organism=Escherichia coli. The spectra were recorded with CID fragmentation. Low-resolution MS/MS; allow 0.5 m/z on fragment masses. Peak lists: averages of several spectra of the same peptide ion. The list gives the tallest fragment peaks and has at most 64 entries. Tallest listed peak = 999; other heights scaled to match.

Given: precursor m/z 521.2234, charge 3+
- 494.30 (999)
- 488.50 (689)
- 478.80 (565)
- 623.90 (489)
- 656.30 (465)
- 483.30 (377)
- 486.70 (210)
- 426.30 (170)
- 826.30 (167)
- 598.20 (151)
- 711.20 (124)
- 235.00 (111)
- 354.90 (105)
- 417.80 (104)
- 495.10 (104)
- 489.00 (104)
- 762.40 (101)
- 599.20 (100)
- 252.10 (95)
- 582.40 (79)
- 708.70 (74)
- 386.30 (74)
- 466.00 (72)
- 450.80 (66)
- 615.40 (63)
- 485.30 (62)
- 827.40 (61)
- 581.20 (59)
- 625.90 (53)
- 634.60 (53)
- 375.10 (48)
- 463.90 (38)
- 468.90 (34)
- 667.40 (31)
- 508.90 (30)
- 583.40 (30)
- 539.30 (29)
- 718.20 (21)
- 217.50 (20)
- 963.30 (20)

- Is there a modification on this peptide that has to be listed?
  Yes, it bears oxidation on M3, carbamidomethylation on C9 and oxidation on M12.

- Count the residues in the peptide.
  A total of 13 residues.

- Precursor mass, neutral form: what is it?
  Applying (m/z − 1.00728) × 3 yields 1560.648 Da.

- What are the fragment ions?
  235.00: b2-17; 252.10: b2; 426.30: b7^2+; 582.40: y10^2+; 598.20: y5; 625.90: b11-18^2+; 708.70: b12^2+; 711.20: y6; 718.20: b6-18; 826.30: y7; 827.40: y7 13C; 963.30: y8

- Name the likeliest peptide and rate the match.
  1) NHM[Oxidation]SLHDLC[Carbamidomethyl]SGM[Oxidation]K - 99%

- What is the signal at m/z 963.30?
  m/z 963.30 is identified as y8, representing the last 8 residues (HDLCSGMK), charge 1+.

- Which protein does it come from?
  Phosphoglucosamine mutase (glmM, P31120), residues 355 to 367.